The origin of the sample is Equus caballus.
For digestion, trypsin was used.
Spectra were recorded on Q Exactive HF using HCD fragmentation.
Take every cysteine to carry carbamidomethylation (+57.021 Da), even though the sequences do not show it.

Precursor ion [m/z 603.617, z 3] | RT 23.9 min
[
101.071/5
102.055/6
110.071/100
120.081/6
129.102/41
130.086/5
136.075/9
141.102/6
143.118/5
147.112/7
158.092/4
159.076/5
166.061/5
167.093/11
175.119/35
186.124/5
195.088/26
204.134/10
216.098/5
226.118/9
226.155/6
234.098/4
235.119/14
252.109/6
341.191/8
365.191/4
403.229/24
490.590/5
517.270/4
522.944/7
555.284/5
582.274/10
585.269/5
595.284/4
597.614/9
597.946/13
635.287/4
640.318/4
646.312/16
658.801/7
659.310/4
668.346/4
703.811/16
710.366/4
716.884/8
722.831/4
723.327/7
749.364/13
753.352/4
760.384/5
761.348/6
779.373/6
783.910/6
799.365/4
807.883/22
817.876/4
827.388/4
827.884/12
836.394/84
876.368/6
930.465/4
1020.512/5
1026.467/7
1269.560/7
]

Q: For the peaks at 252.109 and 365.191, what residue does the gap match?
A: The interval measures 113.082 and matches leucine or isoleucine (L/I), residue mass 113.084.

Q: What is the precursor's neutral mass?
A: First m/z − 1.00728, then × 3: 1807.829 Da.

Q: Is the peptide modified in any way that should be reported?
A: None.

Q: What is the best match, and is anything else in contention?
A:
#1 HGGLQFHRDDQDVER, probability 99%

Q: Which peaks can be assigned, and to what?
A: imm. Q (101.071); imm. E (102.055); imm. H (110.071); imm. F (120.081); y1-NH3 (158.092); a2 (167.093); y1 (175.119); b2 (195.088); b3-H2O (234.098); b3 (252.109); b4 (365.191); y3 (403.229); b10²⁺ (582.274); y9²⁺ (585.269); precursor-H2O³⁺ (597.614); precursor-NH3³⁺ (597.946); b6 (640.318); y5 (646.312); y10²⁺ (658.801); b12²⁺ (703.811); y11²⁺ (722.831); y11²⁺ M+1 (723.327); b13²⁺ (753.352); y6 (761.348); y12²⁺ (779.373); y13-NH3²⁺ (799.365); y13²⁺ (807.883); b14²⁺ (817.876); y14-H2O²⁺ (827.388); y14-NH3²⁺ (827.884); y14²⁺ (836.394); y7 (876.368)

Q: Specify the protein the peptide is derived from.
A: Prostaglandin E synthase (PTGES, Q8HZJ2), residues 54 to 68.

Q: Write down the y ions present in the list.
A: y1, y3, y5, y6, y7, y9, y10, y11, y12, y13 and y14.

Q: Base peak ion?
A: The peak at m/z 110.071 is the ion imm. H, which here means the immonium ion of histidine.